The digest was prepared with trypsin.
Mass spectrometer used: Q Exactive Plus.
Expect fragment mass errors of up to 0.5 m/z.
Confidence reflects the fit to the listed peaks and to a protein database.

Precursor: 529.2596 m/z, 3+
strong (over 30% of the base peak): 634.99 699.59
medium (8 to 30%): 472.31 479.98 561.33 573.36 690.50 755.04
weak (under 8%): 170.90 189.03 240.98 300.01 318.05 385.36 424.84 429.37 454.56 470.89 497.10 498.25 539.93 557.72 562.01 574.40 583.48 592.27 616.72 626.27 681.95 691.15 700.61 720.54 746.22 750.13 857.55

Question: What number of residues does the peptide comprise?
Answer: The peptide has 13 residues.

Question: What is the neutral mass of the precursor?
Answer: It is 1584.757 Da, since (m/z − 1.00728) × 3 gives that value.

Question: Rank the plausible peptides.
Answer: STEFYTHFTSPIR, confident, 99%

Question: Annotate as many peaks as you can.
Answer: 189.03 (b2), 300.01 (b3-H2O), 385.36 (y3), 424.84 (b7-H2O²⁺), 429.37 (y7²⁺), 472.31 (y4), 479.98 (y8²⁺), 498.25 (b8-H2O²⁺), 557.72 (b9²⁺), 561.33 (y9²⁺), 573.36 (y5), 574.40 (y5 13C), 592.27 (b10-H2O²⁺), 634.99 (y10²⁺), 690.50 (y11-H2O²⁺), 699.59 (y11²⁺), 720.54 (y6), 857.55 (y7)

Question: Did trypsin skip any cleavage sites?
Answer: No missed sites.